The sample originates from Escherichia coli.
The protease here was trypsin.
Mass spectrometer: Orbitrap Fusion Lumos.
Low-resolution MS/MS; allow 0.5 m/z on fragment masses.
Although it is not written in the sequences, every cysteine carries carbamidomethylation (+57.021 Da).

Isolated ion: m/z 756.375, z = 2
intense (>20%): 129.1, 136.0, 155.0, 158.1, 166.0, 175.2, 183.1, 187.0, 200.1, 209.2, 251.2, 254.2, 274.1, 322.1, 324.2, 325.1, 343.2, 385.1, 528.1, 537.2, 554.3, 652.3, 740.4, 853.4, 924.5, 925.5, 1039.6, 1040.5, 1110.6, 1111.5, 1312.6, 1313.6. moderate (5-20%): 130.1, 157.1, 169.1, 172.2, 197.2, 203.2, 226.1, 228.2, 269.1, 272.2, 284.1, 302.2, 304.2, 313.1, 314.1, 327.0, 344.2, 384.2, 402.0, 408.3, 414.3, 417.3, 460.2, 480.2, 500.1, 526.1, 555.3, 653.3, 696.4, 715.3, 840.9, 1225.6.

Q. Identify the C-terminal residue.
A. Arginine (R)

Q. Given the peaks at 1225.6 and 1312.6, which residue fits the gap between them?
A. They sit 87.0 apart, and that matches serine (S) (residue mass 87.0).

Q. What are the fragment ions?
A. y1 +R at 175.2, y2 +E at 304.2, y3 +L at 417.3, y4 +H at 554.3, y5 +V at 653.3, y6 +S at 740.4, y7 +L at 853.4, y8 +A at 924.5, y9 +D at 1039.6, y10 +A at 1110.6, y11 +D at 1225.6, y12 +S at 1312.6, b2 +AQ at 200.1, b4 +SD at 402.0, y1-18 at 157.1, y1-17 at 158.1, b2-17 at 183.1, b3-18 at 269.1, b4-18 at 384.2, b4-17 at 385.1, a2 at 172.2, y4 13C at 555.3, y8 13C at 925.5, y9 13C at 1040.5, y10 13C at 1111.5, y12 13C at 1313.6

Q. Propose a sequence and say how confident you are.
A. AQSDADALSVHLER
Estimated probability: 99%

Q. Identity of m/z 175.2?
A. What appears at m/z 175.2 is y1, namely the last residue (R), charge 1+.

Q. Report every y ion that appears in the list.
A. y1, y2, y3, y4, y5, y6, y7, y8, y9, y10, y11 and y12.

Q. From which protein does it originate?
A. Selenocysteine-specific elongation factor (selB, P14081), residues 362 to 375.